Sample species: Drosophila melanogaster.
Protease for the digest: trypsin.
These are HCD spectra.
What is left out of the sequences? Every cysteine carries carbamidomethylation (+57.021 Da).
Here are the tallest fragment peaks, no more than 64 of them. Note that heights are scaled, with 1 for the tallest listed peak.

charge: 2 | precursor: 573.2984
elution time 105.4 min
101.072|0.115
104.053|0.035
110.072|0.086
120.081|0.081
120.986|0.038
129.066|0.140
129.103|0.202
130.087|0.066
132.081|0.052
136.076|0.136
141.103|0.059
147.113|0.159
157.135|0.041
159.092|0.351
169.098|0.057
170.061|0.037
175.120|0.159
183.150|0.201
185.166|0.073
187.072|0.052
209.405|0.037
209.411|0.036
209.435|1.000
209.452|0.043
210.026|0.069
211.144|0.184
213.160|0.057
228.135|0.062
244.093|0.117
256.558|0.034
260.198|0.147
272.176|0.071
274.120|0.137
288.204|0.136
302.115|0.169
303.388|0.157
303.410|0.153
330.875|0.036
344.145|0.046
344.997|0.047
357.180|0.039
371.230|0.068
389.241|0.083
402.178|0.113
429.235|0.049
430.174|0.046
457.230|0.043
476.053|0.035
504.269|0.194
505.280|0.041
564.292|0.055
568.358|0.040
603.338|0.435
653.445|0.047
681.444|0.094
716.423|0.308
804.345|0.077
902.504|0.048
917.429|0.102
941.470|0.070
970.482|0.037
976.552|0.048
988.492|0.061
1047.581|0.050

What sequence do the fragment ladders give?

The neutral mass calculated from the precursor m/z 573.2984 and charge 2+ is 1144.582 Da.

Stepping through the y ions from the C-terminus, beginning from water plus a proton (19.018):
y1 147.113: +128.095 = K
y2 260.198: +113.085 = L/I
y3 389.241: +129.043 = E
y4 504.269: +115.028 = maybe D
y5 603.338: +99.069 = V
y6 716.423: +113.085 = L/I
y7 902.504: +186.081 = W
Between the last y ion and the whole peptide (MH+): 243.09 = maybe D + Q, or E + N, or G + W; order not shown

Stepping through the b ions from the N-terminus, beginning from a proton (1.007):
b ion 129.066: +128.059 = maybe Q, or A + G; order not shown
b ion 244.093: +115.027 = D
b ion 430.174: +186.081 = W

That gives [gap 128.059]DWLV[gap 115.028]ELK; these steps do not settle the rest. Mass does not tell L from I, so L stands for either.

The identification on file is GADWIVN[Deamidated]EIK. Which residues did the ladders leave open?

The gap of 128.059 is GA, calculated 128.059.
The gap of 115.028 is N[Deamidated], calculated 115.027.
Calculated mass 1144.576 Da; observed 1144.582 Da.

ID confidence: secure, 99%
Explained peaks: 101.072: a_2, 129.066: b_2, 129.103: y_1-H2O, 130.087: y_1-NH3, 147.113: y_1, 159.092: imm W, 244.093: b_3, 260.198: y_2, 344.145: internal VN[Deamidated]E, 371.230: y_3-H2O, 389.241: y_3, 402.178: a_4, 430.174: b_4, 457.230: internal IVN[Deamidated]E, 504.269: y_4, 564.292: precursor-H2O++, 603.338: y_5, 716.423: y_6, 902.504: y_7